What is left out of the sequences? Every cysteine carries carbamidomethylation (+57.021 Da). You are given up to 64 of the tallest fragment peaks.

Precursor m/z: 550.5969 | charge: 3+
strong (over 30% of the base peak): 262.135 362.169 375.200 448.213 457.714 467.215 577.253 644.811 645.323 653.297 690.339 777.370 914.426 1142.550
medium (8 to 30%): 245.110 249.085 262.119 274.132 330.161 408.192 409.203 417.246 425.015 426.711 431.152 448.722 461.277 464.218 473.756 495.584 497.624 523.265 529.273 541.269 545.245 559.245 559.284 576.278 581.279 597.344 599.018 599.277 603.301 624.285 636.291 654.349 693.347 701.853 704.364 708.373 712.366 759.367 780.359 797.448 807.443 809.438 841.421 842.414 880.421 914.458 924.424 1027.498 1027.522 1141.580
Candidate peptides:
#1 TM[+15.9949]LFNIHSLEWDK, probability 99%
Error: -14.0 ppm | Share of listed intensity explained: 51% | Cleavages seen: 9 of 12 | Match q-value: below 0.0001 | Precursor neutral mass: 1648.769 Da | Order not fixed by the main ion series: T1-M2, F4-N5, D12-K13
Annotation: 245.11 y2-NH3, 249.09 b2, 262.14 y2, 330.16 int(SLE), 362.17 b3, 375.20 int(LFN), 408.19 int(M[+15.9949]LF), 431.15 int(EWD), 448.21 y3, 457.71 y7²⁺, 467.22 int(HSLE), 559.25 y4-H2O, 559.28 b5-CH4SO, 577.25 y4, 636.29 y10-NH3²⁺, 644.81 y10²⁺, 690.34 y5, 759.37 y6-H2O, 777.37 y6, 914.43 y7, 1027.52 y8

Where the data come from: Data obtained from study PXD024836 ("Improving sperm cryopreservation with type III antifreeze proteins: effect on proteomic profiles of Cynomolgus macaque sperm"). Sample conditions: organism: Macaca fascicularis; material: sperm. Protein cleavage by trypsin. For these measurements the instrument was timsTOF Pro.